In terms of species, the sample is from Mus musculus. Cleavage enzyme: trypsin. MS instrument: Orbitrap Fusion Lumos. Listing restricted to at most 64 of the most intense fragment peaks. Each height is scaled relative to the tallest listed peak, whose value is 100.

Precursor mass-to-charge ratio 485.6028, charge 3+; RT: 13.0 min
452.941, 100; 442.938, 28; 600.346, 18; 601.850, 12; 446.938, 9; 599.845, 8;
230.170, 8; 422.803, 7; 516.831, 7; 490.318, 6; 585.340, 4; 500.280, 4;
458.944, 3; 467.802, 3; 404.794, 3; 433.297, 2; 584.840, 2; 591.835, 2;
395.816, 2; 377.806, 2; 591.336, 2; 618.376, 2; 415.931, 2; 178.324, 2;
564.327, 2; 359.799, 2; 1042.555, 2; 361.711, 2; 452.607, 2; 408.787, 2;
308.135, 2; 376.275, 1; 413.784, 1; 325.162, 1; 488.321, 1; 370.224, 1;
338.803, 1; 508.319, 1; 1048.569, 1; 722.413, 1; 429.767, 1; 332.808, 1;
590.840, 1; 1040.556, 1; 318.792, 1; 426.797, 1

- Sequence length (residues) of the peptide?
  Peptide length = 9 residues.

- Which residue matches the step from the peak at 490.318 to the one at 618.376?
  That is a gap of 128.058, so it matches glutamine (Q) (residue mass 128.059).

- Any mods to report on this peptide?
  Yes, modified as follows: acetylation on the N-terminus, phosphorylation on S1, a TMT 6/10/11-plex tag on K5 and a TMT 6/10/11-plex tag on K9.

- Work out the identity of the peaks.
  230.17 -> tag ion, 325.16 -> b3-H3PO4+, 370.22 -> b5-H3PO4++, 376.28 -> y1+, 415.93 -> y8+++, 433.30 -> y2+, 452.94 -> prec-H3PO4+++, 488.32 -> y5++, 490.32 -> y3+, 508.32 -> y6-NH3++, 516.83 -> y6++, 618.38 -> y4+

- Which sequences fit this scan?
  (ac)-S(ph)GRGK(tmt)QGGK(tmt) 0.99